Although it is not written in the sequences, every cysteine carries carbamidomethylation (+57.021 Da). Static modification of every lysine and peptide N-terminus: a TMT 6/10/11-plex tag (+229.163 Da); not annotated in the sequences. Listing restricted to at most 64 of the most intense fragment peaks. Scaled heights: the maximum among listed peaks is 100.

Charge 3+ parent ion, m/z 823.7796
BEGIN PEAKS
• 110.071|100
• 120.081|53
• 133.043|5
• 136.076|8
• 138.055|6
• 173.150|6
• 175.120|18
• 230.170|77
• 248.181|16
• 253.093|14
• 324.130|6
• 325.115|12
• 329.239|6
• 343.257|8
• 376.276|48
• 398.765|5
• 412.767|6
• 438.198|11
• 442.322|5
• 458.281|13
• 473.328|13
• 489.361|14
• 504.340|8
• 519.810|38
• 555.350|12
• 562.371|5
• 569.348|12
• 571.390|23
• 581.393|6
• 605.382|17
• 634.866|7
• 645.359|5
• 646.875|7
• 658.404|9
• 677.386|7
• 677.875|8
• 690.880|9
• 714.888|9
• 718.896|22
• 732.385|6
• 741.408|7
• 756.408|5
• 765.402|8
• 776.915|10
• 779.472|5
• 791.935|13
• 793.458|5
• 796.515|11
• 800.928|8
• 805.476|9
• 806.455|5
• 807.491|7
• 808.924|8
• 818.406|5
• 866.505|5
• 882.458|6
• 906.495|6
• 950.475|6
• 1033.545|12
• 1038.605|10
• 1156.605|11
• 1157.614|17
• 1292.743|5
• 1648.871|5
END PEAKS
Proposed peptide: VELSYPDGSPAEGVTVQIK and a sodium ion in place of a proton (+21.982 Da), position not fixed by the fragments
Confidence in the match: 40%
Other candidates: other (60%)
Measured neutral mass: 2468.317 Da
Peak labels:
136.076	immonium Y
230.170	cleaved tag
329.239	b(1)
376.276	y(1)
458.281	b(2)
489.361	y(2)
646.875	y(10)^2
658.404	b(4)
718.896	y(12)^2
1033.545	b(7)
1292.743	y(10)
1648.871	y(14)

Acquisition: Organism: Homo sapiens. Sample conditions: material: vitreous humor. Proteolysis was carried out with trypsin. For these measurements the instrument was Orbitrap Exploris 480 and fragmentation was done by HCD.